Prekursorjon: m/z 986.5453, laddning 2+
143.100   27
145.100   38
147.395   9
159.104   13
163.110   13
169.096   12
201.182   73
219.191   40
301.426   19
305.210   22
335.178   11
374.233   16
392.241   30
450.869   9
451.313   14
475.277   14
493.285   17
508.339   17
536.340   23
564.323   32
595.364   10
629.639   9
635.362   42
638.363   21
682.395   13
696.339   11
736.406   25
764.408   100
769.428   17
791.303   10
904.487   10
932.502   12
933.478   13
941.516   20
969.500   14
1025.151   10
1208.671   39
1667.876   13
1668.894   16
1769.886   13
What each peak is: 451.313 y(1)+ | 508.339 y(2)+ | 595.364 y(3)+ | 682.395 y(4)+ | 769.428 y(5)+ | 941.516 y(7)+ | 1208.671 y(10)+ | 392.241 b(1)+ | 493.285 b(2)+ | 564.323 b(3)+ | 635.362 b(4)+ | 764.408 b(5)+ | 932.502 b(7)+ | 475.277 b(2)-H2O+ | 536.340 a(3)+ | 736.406 a(5)+ | 169.096 internal-PA | 305.210 intact tag
Putative IDs: {"(itraq8)-STAAEPAVATSSSGK(itraq8)": 0.99}
Modified residues: an iTRAQ 8-plex tag on the N-terminus and an iTRAQ 8-plex tag on K15
Elemental formula: C69[13C]14H142N22[15N]2O30
Theoretical neutral mass: 1971.0734 Da
Precursor mass error: +1.3 ppm
Cleavages seen: 12 of 14
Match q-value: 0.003
Species: Penaeus vannamei
Precursor neutral mass: 1971.076 Da

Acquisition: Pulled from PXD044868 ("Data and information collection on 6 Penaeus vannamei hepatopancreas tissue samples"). Organism of origin: Penaeus vannamei. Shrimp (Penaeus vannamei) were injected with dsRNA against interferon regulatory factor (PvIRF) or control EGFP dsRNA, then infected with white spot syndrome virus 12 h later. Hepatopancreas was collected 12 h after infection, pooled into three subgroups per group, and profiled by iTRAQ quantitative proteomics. Recorded for this sample: material: hepatopancreas; treatment: white spot syndrome virus infection; time: 12 h post infection. The digestion used trypsin. Acquisition was done on Q Exactive HF.